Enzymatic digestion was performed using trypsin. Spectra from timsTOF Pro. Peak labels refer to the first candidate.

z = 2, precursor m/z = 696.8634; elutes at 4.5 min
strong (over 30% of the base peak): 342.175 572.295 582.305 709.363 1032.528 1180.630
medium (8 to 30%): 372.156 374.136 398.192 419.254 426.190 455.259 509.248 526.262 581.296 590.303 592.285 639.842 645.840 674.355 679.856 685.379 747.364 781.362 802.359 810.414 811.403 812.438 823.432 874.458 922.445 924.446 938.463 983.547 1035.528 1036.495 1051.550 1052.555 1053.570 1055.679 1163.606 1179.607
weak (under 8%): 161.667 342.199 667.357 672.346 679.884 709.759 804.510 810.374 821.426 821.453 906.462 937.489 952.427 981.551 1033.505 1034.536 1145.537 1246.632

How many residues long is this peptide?
12 residues.

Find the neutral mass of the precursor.
1391.712 Da, i.e. (m/z − 1.00728) × 2.

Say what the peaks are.
572.295 (y5), 709.363 (y6 +H), 810.414 (y7 +T), 938.463 (y8 +Q), 1051.550 (y9 +L), 1179.607 (y10 +Q), 590.303 (y10++), 639.842 (y11++ +V), 342.175 (b3 +[Carbamidomethyl]-GVQ), 455.259 (b4 +L), 821.426 (b7 +QTH), 1032.528 (b9 +PN), 1246.632 (b11 +VD), 1034.536 (y9-NH3), 581.296 (y10-H2O++), 1052.555 (y9 isotope)

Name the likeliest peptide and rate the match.
[Carbamidomethyl]-GVQLQTHPNVDK - 90%

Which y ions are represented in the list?
y5, y6, y7, y8, y9, y10 and y11.

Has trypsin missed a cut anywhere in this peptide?
Zero.